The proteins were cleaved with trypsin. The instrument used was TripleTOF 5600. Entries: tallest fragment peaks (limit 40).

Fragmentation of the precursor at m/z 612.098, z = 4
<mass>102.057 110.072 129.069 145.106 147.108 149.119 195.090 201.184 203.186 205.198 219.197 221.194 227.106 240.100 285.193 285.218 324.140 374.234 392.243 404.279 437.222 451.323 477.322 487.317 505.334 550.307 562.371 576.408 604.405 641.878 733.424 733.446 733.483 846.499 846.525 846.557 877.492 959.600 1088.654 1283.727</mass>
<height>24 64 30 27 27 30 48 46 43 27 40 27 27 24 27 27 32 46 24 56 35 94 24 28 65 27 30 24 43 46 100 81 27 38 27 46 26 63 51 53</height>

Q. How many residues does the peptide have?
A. Number of residues: 16.

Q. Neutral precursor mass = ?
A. The calculation (m/z − 1.00728) × 4 returns 2444.363 Da.

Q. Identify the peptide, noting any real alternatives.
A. (+304.21)-SLVEIIEHGLVDEQQK(+304.21), firm, 99%

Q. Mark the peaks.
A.
102.057  immonium E
110.072  immonium H
392.243  b1
451.323  y1
487.317  b2-H2O
505.334  b2
576.408  a3
604.405  b3
641.878  b9^2+
733.446  b4
846.525  b5
959.600  b6
1088.654  b7

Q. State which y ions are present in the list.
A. y1.

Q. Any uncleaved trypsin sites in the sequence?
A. No, none.

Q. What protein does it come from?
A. Splicing factor 3b subunit 1 (SF3B1, A0ABI7YAB4), residues 699 to 714.